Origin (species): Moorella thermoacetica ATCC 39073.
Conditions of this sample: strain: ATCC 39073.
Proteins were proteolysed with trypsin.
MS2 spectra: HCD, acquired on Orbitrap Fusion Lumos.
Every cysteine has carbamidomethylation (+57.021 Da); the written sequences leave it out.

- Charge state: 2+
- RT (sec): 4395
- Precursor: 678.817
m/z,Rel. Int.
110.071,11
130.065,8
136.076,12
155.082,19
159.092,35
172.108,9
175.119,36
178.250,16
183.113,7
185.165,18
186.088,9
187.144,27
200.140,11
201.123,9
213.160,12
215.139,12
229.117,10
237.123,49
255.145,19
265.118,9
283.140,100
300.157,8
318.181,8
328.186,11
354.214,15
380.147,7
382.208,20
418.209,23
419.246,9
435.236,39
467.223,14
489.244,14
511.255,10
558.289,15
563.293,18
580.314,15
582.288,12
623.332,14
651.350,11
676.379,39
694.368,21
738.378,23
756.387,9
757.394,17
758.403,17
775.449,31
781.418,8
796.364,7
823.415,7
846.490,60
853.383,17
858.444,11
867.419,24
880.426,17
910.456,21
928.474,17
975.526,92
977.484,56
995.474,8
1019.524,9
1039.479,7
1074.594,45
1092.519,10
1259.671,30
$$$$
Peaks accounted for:
immonium Y 136.076
y1 175.119
a2 237.123
b2 265.118
b3 380.147
y3 419.246
y9++ 489.244
y5 623.332
y6 694.368
y7 823.415
y8 880.426
y9 977.484
y10 1092.519
Best hit: TYDPGEAGFPFR (confidence 99%)
Mods: none
Monoisotopic mass: 1355.6146 Da
Explained intensity: 20%
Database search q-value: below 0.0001
Neutral mass: 1355.619 Da
Order not fixed by the main ion series: T1-Y2, G8-F9, P10-F11